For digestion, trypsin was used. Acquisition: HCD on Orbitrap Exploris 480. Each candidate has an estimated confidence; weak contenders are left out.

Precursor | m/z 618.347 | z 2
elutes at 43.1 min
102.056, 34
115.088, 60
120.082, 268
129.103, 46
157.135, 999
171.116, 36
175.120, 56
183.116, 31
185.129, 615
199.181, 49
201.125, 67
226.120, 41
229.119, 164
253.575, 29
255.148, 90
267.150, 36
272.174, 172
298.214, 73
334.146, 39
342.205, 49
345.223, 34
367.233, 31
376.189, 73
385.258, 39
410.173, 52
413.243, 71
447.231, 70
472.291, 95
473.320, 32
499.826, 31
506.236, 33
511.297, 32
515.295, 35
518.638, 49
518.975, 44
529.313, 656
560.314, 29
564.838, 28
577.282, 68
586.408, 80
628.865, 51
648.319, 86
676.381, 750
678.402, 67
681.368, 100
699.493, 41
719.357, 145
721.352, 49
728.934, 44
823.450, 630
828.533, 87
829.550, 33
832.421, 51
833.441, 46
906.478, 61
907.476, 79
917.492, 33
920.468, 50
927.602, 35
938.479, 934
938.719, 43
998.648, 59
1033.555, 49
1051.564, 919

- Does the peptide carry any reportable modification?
  Nope.

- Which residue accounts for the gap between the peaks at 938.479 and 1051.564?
  Peak-to-peak difference 113.085; matches leucine or isoleucine (L/I), residue mass 113.084.

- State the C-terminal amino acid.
  It is arginine (R).

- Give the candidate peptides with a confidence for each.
  1. AILDFFGSLPR: confident, 99%

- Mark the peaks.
  120.082 is imm. F; 157.135 is a2; 175.120 is y1; 183.116 is SL-18 internal; 185.129 is b2; 201.125 is SL internal; 229.119 is LD internal; 255.148 is y2-17; 272.174 is y2; 298.214 is b3; 342.205 is ILD internal; 376.189 is LDF internal; 385.258 is y3; 410.173 is DFF internal; 413.243 is b4; 472.291 is y4; 511.297 is y5-18; 529.313 is y5; 560.314 is b5; 676.381 is y6; 823.450 is y7; 920.468 is y8-18; 938.479 is y8; 1033.555 is y9-18; 1051.564 is y9
Apparently also in the isolation window: KEFYLPQLLAAAEAMR/3 at m/z 617.67, with 577.282 is y5; 648.319 is y6; 681.368 is b5; 719.357 is y7; 906.478 is b7